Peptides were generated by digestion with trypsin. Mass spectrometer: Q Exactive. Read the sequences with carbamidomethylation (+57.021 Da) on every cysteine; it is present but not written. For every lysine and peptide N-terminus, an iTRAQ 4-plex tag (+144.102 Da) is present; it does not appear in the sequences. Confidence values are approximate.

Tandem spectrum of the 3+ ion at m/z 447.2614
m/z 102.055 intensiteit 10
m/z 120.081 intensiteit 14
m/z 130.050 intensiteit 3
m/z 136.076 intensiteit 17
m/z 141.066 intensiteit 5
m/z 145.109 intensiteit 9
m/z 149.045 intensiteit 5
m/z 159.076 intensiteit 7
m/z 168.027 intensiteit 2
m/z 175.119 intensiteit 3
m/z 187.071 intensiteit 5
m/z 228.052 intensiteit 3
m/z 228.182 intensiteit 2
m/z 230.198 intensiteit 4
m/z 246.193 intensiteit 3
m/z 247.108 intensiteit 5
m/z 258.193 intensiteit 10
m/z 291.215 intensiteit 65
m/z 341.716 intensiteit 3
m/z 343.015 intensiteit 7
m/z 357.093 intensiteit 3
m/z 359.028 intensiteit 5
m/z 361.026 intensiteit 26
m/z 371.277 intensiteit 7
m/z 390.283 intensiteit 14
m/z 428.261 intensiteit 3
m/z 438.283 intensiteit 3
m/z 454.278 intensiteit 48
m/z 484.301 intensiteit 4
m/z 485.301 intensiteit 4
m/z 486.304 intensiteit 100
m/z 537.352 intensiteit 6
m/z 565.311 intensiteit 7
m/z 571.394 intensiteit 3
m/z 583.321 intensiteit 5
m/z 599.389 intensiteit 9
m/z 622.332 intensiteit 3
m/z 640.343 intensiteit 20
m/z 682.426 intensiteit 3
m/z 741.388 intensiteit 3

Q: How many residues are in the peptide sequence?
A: Peptide length = 9 residues.

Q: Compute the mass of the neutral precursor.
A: Result 1338.762 Da; calc: (m/z − 1.00728) × 3.

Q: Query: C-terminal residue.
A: Lysine, i.e. K.

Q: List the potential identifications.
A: LLDITGEYK
ID confidence: 99%
Other possibilities: n/a

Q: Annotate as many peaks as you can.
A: y1 (291.215) | y2 (454.278) | y3 (583.321) | y4 (640.343) | y5 (741.388) | b1 (258.193) | b2 (371.277) | b3 (486.304) | b4 (599.389) | y3-H2O (565.311) | y4-H2O (622.332) | b5-H2O (682.426) | a1 (230.198) | a4 (571.394) | internal-TG-H2O (141.066) | internal-TG (159.076) | internal-GE (187.071) | imm. E (102.055) | imm. Y (136.076) | intact tag (145.109)

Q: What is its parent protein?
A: Monocarboxylate transporter 2 (Slc16a7, O70451), residues 395 to 403.

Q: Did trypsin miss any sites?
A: None present.

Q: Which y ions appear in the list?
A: y1, y2, y3, y4 and y5.